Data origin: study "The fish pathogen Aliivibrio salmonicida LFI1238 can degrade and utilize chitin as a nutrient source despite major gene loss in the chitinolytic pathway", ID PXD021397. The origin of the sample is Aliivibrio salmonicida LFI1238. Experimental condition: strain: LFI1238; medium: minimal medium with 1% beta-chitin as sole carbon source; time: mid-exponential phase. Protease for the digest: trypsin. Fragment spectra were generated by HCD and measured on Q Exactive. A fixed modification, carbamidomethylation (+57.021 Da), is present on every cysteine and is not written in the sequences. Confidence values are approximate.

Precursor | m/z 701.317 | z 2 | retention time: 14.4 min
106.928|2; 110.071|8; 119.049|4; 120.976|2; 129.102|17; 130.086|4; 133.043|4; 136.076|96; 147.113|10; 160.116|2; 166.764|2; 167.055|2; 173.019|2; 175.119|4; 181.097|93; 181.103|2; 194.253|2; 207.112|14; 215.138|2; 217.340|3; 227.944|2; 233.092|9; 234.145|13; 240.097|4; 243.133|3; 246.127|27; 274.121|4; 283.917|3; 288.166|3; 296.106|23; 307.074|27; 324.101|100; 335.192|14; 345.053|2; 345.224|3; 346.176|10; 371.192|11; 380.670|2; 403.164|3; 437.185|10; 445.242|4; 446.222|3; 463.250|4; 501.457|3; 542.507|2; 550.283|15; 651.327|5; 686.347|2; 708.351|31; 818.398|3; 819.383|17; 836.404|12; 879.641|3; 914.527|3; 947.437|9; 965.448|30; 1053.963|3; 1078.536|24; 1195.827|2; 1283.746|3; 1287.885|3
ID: YCIEQGTSQTSK (0.99)
Chemical formula: C57H92N16O23S | Calculated mass: 1400.6242 Da | Backbone bonds with an ion: 10 of 11 | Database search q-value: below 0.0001 | Source protein: Exported protein (VSAL_II0821, B6ES89) | Taxon: Aliivibrio salmonicida | Measured neutral mass: 1400.619 Da
Interpreted peaks:
106.928|2 = ?; 110.071|8 = ?; 119.049|4 = ?; 120.976|2 = ?; 129.102|17 = y1-H2O; 130.086|4 = y1-NH3; 133.043|4 = C(cam) immonium; 136.076|96 = Y immonium; 147.113|10 = y1; 160.116|2 = ?; 166.764|2 = ?; 167.055|2 = ?; 173.019|2 = ?; 175.119|4 = ?; 181.097|93 = ?; 181.103|2 = ?; 194.253|2 = ?; 207.112|14 = ?; 215.138|2 = int(IE-CO); 217.340|3 = ?; 227.944|2 = ?; 233.092|9 = ?; 234.145|13 = y2; 240.097|4 = ?; 243.133|3 = int(IE); 246.127|27 = int(CI-CO); 274.121|4 = int(CI); 283.917|3 = ?; 288.166|3 = ?; 296.106|23 = a2; 307.074|27 = ?; 324.101|100 = b2; 335.192|14 = y3; 345.053|2 = ?; 345.224|3 = ?; 346.176|10 = ?; 371.192|11 = int(IEQ); 380.670|2 = ?; 403.164|3 = int(CIE); 437.185|10 = b3; 445.242|4 = y4-H2O; 446.222|3 = y4-NH3; 463.250|4 = y4; 501.457|3 = ?; 542.507|2 = ?; 550.283|15 = y5; 651.327|5 = y6; 686.347|2 = ?; 708.351|31 = y7; 818.398|3 = y8-H2O; 819.383|17 = y8-NH3; 836.404|12 = y8; 879.641|3 = ?; 914.527|3 = ?; 947.437|9 = y9-H2O; 965.448|30 = y9; 1053.963|3 = ?; 1078.536|24 = y10; 1195.827|2 = ?; 1283.746|3 = ?; 1287.885|3 = ?